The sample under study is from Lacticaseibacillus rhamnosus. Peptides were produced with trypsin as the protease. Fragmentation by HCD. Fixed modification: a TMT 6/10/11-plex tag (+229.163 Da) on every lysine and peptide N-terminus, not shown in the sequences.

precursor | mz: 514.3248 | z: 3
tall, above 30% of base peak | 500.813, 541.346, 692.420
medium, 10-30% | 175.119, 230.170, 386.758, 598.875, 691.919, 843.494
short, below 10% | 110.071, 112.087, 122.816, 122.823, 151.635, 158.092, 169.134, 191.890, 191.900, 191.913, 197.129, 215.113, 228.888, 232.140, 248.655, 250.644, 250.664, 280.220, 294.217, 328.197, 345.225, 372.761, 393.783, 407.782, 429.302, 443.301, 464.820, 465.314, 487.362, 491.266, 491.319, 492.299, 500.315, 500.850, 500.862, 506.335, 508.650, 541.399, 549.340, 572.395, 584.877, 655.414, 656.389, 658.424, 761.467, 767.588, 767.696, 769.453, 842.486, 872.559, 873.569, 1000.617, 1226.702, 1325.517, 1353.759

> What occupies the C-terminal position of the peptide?
That is arginine (R).

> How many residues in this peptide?
Residues: 10.

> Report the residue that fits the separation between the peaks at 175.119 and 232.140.
Difference 57.021, in line with glycine (G) (residue mass 57.021).

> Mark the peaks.
y1 +R (175.119) | y2 +G (232.140) | y3 +I (345.225) | y5 +PV (541.346) | y7 +ID (769.453) | b1^2+ +K (294.217) | b3^2+ +GQ (386.758) | b4^2+ +I (443.301) | b5 +D (1000.617) | b5^2+ (500.813) | b6^2+ +P (549.340) | b7^2+ +V (598.875) | b8^2+ +I (655.414) | y1-NH3 (158.092) | y2-NH3 (215.113) | y3-NH3 (328.197) | b5-NH3^2+ (492.299) | p-NH3^3+ (508.650) | internal PV-CO (169.134) | internal PV (197.129) | Imm-R-NH3 (112.087) | cleaved tag (230.170)

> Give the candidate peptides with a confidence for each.
KGQIDPVIGR (confident)

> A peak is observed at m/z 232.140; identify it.
The ion at m/z 232.140 is y2, corresponding to the last 2 residues (GR), charge 1+.